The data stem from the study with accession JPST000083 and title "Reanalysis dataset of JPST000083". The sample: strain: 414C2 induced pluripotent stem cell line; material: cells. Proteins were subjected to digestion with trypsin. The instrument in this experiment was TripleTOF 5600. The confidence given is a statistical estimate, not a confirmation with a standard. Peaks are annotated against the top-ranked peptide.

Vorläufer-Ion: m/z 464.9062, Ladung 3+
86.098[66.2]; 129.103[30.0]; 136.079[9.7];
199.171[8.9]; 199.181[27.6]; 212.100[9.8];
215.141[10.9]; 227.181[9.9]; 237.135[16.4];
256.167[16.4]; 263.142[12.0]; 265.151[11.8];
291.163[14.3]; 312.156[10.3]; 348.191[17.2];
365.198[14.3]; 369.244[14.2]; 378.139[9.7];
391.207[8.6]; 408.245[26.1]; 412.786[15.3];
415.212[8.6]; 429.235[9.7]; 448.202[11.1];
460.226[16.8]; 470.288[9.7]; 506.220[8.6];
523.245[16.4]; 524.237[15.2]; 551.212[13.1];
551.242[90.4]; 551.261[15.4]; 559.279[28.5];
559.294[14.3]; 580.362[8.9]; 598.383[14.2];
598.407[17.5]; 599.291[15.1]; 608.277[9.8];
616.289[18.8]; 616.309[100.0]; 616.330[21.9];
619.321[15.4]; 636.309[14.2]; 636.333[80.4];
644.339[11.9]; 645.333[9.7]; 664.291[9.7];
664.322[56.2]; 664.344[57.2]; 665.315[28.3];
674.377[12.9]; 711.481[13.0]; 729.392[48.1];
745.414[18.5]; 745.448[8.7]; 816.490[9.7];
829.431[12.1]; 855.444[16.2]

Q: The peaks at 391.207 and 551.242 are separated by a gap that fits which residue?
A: The spacing comes out at 160.035. That corresponds to cysteine (C) with carbamidomethylation, residue mass 160.031.

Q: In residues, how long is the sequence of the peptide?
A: Length: 13 residues.

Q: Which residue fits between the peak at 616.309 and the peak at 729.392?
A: The distance between the peaks is 113.083, which fits the residue mass of leucine or isoleucine (L/I), 113.084.

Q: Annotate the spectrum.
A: y3 +SGK 291.16, y4 +G 348.19, y6 +PN 559.28, y7 +G 616.31, y8 +I 729.39, y8^2 365.20, b3 +RFS 391.21, b4 +C[+57.0215] 551.24, b5 +I 664.32, y1-H2O 129.10, a4 523.25, a5 636.33, imm(L/I) 86.10

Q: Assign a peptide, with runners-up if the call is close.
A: RFSC[+57.0215]IIGPNGSGK
Confidence: secure

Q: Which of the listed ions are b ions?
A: b3, b4 and b5.

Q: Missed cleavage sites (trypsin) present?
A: n = 1; after R1.

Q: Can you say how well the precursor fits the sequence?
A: The error is -0.9 ppm relative to the theoretical m/z of 464.9066.

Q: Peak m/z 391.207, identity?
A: Peak at m/z 391.207, assigned b3: the first 3 residues (RFS), charge 1+.